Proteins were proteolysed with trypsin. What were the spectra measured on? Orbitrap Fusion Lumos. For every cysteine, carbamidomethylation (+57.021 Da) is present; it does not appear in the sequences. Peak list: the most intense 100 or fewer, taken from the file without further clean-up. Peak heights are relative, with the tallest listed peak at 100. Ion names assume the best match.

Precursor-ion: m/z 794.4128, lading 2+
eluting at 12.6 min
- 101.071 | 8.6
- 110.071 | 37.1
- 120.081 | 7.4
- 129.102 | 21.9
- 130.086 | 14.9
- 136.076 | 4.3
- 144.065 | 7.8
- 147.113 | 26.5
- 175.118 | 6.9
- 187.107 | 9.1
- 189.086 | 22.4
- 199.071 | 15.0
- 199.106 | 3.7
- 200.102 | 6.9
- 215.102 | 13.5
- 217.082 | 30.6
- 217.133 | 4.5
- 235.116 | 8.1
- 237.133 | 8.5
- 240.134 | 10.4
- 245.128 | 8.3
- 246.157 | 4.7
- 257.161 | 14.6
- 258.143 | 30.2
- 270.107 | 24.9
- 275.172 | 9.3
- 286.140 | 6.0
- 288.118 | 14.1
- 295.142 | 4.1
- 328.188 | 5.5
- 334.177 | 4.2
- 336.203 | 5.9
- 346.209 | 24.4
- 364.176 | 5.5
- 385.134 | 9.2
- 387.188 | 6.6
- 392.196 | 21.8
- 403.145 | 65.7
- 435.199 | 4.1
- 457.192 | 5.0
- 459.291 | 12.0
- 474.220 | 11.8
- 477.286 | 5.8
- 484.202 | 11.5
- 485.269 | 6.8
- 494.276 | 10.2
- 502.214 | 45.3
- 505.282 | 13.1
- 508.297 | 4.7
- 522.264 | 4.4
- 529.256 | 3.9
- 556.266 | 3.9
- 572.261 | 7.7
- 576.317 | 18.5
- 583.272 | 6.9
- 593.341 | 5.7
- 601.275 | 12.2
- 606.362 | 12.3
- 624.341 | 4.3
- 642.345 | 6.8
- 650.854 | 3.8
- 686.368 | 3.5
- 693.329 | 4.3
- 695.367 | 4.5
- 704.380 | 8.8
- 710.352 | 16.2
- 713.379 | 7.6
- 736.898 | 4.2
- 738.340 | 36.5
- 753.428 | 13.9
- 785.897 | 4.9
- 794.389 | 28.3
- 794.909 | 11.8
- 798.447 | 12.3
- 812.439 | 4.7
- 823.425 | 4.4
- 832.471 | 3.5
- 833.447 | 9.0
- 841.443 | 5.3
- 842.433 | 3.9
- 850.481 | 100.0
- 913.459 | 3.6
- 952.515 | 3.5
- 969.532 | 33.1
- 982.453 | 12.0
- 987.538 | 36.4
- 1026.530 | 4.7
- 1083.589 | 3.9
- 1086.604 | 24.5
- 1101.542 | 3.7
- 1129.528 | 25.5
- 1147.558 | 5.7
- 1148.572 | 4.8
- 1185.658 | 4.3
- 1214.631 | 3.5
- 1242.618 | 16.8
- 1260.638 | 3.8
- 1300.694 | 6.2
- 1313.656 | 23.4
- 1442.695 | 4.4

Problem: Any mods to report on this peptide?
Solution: Nope.

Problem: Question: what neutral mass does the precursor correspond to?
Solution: With 1.00728 as the proton mass, (m/z − 1.00728) × 2 = 1586.811 Da.

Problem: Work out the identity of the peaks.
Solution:
| m/z | ion |
|---|---|
| 147.113 | y1 +K |
| 275.172 | y2 +Q |
| 346.209 | y3 +A |
| 459.291 | y4 +L |
| 606.362 | y5 +F |
| 753.428 | y6 +F |
| 850.481 | y7 +P |
| 987.538 | y8 +H |
| 494.276 | y8^2 |
| 1086.604 | y9 +V |
| 1185.658 | y10 +V |
| 593.341 | y10^2 |
| 1300.694 | y11 +D |
| 650.854 | y11^2 |
| 686.368 | y12^2 +A |
| 736.898 | y13^2 +T |
| 217.082 | b2 +DT |
| 288.118 | b3 +A |
| 403.145 | b4 +D |
| 502.214 | b5 +V |
| 601.275 | b6 +V |
| 738.340 | b7 +H |
| 982.453 | b9 +PF |
| 1129.528 | b10 +F |
| 1242.618 | b11 +L |
| 1313.656 | b12 +A |
| 129.102 | y1-H2O |
| 130.086 | y1-NH3 |
| 257.161 | y2-H2O |
| 258.143 | y2-NH3 |
| 833.447 | y7-NH3 |
| 642.345 | y11-NH3^2 |
| 199.071 | b2-H2O |
| 270.107 | b3-H2O |
| 385.134 | b4-H2O |
| 484.202 | b5-H2O |
| 583.272 | b6-H2O |
| 556.266 | b10-H2O^2 |
| 189.086 | a2 |
| 474.220 | a5 |
| 785.897 | precursor-NH3^2 |
| 187.107 | int. DV-CO |
| 200.102 | int. AQ |
| 215.102 | int. DV |
| 217.133 | int. PF-CO |
| 237.133 | int. VH |
| 245.128 | int. PF |
| 286.140 | int. ADV |
| 295.142 | int. FF |
| 336.203 | int. VVH |
| 387.188 | int. TADV |
| 392.196 | int. PFF |
| 505.282 | int. PFFL |
| 529.256 | int. HPFF |
| 576.317 | int. PFFLA |
| 704.380 | int. PFFLAQ |
| 101.071 | Q immonium |
| 110.071 | H immonium |
| 120.081 | F immonium |

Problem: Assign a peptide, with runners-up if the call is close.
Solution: DTADVVHPFFLAQK
Confidence: 0.99

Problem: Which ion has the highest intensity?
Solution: m/z 850.481 = y7; the last 7 residues (PFFLAQK), charge 1+.

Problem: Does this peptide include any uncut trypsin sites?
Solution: There are none.

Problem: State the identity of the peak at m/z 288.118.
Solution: The ion b3 gives the peak at m/z 288.118; it corresponds to the first 3 residues (DTA), charge 1+.